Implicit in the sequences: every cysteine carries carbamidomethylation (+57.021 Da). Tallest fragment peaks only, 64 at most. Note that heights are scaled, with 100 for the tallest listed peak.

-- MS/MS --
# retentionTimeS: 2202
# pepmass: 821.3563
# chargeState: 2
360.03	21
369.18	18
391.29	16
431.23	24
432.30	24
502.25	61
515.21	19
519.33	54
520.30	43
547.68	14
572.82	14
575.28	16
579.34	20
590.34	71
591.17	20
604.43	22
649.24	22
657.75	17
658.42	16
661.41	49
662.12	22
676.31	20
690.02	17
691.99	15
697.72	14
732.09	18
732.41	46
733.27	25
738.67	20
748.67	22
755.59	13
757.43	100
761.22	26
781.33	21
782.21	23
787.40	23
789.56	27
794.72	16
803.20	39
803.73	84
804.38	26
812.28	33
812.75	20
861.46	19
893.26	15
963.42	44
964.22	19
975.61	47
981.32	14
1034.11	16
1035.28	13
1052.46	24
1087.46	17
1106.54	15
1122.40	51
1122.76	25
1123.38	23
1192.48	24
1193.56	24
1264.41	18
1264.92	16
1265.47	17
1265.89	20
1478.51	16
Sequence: ETM(+15.99)AAM(+15.99)DQAAASDAVK (high)
Mods: oxidation on M3 and oxidation on M6 | Intensity explained: 42% | Backbone bonds with an ion: 9 of 15 | From protein: 3-hydroxyisobutyryl-CoA hydrolase (AB1Y20_010659, A0AB34ITF9) | Position in protein: 59-74 | Protein's organism: Prymnesium parvum | Precursor neutral mass: 1640.698 Da
Peak assignments: y6 (590.34), b5-H2O (502.25), y5 (519.33), y11 (1122.40), y7 (661.41), y10 (975.61), y8 (732.41), b9-H2O (963.42), p-H2O 2+ (812.28), y8 isotope (733.27), b10 (1052.46), b4-H2O (431.23), y4 (432.30), b12-H2O (1192.48), y12 (1193.56), b7 (782.21), b6-H2O (649.24), y6 isotope (591.17), b8-NH3 (893.26), b11-NH3 (1106.54), b9 (981.32)

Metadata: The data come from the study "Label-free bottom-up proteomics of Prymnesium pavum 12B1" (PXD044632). This one is from Prymnesium parvum. Conditions of this sample: strain: 12B1; material: lyophilized cell pellet; extract: tryptic peptides (urea/SDS lysate). Proteins were proteolysed with trypsin. Instrument: Orbitrap Fusion (fragmentation by CID). The fragment scans are low resolution (about ±0.5 m/z).